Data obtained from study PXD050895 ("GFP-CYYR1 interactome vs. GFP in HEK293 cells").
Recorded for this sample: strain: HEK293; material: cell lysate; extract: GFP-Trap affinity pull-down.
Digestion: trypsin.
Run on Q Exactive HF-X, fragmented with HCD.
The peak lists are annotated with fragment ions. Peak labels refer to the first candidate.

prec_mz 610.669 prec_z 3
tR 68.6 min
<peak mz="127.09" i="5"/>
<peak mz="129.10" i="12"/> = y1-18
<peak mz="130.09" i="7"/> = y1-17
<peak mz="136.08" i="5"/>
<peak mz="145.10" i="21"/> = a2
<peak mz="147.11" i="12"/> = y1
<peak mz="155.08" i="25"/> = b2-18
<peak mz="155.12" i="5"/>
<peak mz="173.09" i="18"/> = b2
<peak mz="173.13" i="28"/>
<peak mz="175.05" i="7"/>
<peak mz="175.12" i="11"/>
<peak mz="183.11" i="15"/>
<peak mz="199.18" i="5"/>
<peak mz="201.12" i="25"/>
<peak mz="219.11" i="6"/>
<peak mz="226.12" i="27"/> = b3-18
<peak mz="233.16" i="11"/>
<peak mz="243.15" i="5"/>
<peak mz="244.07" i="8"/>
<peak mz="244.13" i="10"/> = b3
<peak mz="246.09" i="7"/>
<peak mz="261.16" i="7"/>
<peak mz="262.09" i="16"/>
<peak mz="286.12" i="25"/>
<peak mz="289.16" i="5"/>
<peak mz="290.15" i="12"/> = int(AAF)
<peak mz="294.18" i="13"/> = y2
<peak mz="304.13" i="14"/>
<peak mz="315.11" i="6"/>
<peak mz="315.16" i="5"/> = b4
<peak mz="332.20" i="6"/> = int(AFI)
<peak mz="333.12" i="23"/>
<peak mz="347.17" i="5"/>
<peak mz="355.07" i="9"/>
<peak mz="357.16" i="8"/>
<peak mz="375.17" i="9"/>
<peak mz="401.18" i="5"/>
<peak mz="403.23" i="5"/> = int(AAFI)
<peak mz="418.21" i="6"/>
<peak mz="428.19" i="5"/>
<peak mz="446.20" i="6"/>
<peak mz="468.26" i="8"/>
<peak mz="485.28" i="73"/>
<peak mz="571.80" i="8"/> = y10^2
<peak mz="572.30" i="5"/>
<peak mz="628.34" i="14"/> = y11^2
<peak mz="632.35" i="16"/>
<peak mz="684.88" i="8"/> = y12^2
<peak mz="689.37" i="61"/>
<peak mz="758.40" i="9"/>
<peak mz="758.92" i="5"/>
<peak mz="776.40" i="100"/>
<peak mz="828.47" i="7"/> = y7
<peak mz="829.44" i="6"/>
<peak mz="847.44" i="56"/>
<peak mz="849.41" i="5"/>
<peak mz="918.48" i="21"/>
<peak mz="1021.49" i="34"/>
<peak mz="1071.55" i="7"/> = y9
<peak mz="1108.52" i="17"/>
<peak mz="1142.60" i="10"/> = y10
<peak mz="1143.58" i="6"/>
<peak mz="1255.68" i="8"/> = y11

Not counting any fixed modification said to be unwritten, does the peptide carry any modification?
Nope.

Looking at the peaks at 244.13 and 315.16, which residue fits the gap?
Subtraction gives 71.03, which matches the residue mass of alanine (A) (71.04).

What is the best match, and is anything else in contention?
ATAAFILANEHNVALFK, probability 99%